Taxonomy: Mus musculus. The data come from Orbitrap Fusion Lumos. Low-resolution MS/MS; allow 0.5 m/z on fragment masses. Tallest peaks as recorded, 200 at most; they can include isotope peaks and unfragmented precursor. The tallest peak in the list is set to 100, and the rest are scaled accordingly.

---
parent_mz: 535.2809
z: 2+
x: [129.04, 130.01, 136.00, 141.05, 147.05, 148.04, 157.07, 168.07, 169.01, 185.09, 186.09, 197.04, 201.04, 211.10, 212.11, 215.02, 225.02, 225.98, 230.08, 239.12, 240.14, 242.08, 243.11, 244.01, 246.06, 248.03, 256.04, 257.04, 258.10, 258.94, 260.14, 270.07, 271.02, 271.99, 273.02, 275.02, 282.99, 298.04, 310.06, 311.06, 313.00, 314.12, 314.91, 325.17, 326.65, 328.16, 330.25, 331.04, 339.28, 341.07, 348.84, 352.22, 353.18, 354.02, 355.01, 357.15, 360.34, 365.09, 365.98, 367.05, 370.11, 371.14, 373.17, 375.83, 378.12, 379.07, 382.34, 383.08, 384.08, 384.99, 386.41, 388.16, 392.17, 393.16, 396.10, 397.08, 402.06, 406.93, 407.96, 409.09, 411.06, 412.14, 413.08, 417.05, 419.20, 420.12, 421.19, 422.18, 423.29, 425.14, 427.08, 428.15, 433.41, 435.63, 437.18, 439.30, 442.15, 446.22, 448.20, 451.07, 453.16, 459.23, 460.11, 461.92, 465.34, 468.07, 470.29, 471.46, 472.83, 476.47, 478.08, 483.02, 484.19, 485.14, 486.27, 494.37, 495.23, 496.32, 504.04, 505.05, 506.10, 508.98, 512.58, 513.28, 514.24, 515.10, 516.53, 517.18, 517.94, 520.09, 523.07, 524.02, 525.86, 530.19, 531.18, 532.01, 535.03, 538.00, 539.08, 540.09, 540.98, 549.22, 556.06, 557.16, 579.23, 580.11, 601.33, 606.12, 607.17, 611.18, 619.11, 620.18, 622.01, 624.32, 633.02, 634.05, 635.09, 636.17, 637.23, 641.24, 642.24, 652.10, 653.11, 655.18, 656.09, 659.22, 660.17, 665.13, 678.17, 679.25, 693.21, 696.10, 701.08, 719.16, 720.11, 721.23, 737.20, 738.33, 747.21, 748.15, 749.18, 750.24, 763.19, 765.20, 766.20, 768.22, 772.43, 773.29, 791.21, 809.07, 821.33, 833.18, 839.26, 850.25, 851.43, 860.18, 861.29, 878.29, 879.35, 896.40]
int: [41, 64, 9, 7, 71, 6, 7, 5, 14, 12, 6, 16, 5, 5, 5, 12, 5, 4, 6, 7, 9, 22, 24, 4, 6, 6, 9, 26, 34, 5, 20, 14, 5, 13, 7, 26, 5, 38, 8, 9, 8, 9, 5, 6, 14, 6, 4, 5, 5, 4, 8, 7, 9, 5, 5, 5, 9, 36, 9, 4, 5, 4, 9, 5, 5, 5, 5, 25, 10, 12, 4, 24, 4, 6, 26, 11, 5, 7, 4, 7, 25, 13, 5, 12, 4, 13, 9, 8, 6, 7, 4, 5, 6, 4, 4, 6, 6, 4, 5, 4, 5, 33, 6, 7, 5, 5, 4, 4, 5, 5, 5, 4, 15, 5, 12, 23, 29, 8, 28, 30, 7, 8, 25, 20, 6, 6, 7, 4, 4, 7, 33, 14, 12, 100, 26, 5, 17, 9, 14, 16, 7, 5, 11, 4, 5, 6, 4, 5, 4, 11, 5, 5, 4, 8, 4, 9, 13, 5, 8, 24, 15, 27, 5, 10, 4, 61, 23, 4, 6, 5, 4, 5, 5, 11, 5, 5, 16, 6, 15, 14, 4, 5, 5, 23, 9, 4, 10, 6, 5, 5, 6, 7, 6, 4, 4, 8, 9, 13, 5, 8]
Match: (-nh3)-QGELEAALQK
Estimated confidence: 99%
Competing matches: nothing close
Theoretical neutral mass: 1068.5451 Da; Precursor mass error: +2.0 ppm; Organism: Mus musculus
Marked peaks: 530.19 y5 | 147.05 y1 | 130.01 y1-NH3 | 659.22 y6 | 129.04 y1-H2O | 298.04 b3 | 523.07 b5-NH3 | 459.23 y4 | 275.02 y2 | 531.18 y5 iso1 | 257.04 y2-H2O | 411.06 b4 | 383.08 a4 | 388.16 y3 | 641.24 y6-H2O | 660.17 y6 iso1 | 540.09 b5 | 524.02 b5-NH3 iso1 | 270.07 a3 | 169.01 b2 | 611.18 b6 | 772.43 y7 | 540.98 b5 iso1 | 773.29 y7 iso1 | 460.11 y4 iso1 | 665.13 b7-NH3